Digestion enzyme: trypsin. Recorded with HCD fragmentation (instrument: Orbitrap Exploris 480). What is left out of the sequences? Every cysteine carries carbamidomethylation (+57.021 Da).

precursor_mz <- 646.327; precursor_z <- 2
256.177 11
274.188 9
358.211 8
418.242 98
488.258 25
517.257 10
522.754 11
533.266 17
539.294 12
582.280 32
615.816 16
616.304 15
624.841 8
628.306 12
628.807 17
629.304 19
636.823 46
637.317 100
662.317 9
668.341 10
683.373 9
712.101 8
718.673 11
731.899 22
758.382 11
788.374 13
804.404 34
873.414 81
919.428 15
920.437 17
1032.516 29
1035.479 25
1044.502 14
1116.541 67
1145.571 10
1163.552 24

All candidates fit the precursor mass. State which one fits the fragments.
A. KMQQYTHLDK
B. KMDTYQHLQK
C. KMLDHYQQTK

C, peptide KMLDHYQQTK.

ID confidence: high, 99%
Peak identities: 358.211 is y3-H2O+, 488.258 is b4+, 522.754 is b8++, 582.280 is y9++, 637.317 is prec-H2O++, 788.374 is b6+, 804.404 is y6+, 919.428 is y7+, 920.437 is y7+ 13C, 1032.516 is y8+, 1044.502 is b8+, 1163.552 is y9+